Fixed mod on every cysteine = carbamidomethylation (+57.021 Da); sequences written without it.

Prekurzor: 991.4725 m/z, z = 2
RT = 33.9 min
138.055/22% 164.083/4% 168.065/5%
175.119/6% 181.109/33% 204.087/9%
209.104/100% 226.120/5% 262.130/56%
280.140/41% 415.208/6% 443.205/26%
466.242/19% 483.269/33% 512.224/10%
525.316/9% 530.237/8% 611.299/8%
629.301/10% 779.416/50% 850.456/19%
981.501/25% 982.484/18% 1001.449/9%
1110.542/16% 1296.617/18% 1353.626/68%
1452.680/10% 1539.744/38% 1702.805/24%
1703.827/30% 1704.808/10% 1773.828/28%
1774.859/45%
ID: HAAYSVGWEMAPAGAPGPGR
Estimated probability: 99%
Formula: C88H128N26O25S
Protein: Immunoglobulin superfamily member 8 (Igsf8, Q8R366)
Residues: 336-355
Taxon: Mus musculus
Precursor neutral mass: 1980.930 Da
Order taken from the database: H1-A2, P12-A15, P16-G19
Assigned peaks:
138.055/22% [?] 164.083/4% [?] 168.065/5% [?]
175.119/6% [y1] 181.109/33% [a2] 204.087/9% [?]
209.104/100% [b2] 226.120/5% [int PAG] 262.130/56% [b3-H2O]
280.140/41% [b3] 415.208/6% [a4] 443.205/26% [b4]
466.242/19% [y5-NH3] 483.269/33% [y5] 512.224/10% [b5-H2O]
525.316/9% [?] 530.237/8% [b5] 611.299/8% [b6-H2O]
629.301/10% [b6] 779.416/50% [y9] 850.456/19% [y10]
981.501/25% [y11] 982.484/18% [?] 1001.449/9% [b9]
1110.542/16% [y12] 1296.617/18% [y13] 1353.626/68% [y14]
1452.680/10% [?] 1539.744/38% [y16] 1702.805/24% [y17]
1703.827/30% [?] 1704.808/10% [?] 1773.828/28% [y18]
1774.859/45% [?]

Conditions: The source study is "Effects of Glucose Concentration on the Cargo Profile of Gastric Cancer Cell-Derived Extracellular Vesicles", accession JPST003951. Source organism: Mus musculus. Peptides were produced with trypsin as the protease. Recorded on Q Exactive.